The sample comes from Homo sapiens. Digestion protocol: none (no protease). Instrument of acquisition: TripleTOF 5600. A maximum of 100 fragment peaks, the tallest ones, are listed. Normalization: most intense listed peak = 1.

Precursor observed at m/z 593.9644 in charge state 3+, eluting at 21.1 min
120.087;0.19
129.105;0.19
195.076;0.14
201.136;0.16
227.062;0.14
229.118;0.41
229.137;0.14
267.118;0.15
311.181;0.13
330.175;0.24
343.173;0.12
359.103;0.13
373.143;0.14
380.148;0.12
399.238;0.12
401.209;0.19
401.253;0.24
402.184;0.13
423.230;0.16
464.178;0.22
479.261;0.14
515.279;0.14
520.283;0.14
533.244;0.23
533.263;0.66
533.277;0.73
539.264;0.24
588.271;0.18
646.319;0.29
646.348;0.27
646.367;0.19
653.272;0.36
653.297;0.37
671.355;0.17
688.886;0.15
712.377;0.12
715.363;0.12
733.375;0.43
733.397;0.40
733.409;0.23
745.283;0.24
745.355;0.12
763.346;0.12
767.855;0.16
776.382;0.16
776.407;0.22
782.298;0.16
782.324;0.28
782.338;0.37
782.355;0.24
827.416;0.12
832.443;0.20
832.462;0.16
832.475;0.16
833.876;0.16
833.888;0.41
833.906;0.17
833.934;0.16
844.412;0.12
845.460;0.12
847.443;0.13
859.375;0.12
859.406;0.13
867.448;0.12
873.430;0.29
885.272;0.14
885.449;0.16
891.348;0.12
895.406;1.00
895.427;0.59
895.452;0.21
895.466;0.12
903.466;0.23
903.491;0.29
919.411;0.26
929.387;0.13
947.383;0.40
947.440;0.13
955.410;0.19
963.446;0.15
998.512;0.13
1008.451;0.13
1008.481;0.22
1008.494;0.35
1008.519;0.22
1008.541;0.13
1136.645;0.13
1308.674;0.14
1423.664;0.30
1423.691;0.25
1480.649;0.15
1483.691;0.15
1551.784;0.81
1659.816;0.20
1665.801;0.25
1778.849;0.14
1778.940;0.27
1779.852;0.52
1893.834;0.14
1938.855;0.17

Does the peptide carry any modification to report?
No modifications to list.

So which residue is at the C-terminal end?
D (aspartate).

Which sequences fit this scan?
{"IDQDTAKILESERFD": 0.99}

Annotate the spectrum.
895.41  y7
1551.78  y13
229.12  b2
653.30  y5
782.34  y6
1008.49  y8
646.32  y11-NH3++
1423.69  y12
833.91  y14++
776.38  y13++
1308.67  y11
867.45  b8-H2O

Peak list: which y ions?
y5, y6, y7, y8, y11, y12, y13 and y14.

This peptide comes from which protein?
Cell surface hyaluronidase CEMIP2 (CEMIP2, Q9UHN6), residues 272 to 286.

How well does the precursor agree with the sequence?
Theory gives m/z 593.9635; the error is then +1.5 ppm.

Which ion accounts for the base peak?
The identity of the m/z 895.406 peak is y7: the last 7 residues (LESERFD), charge 1+.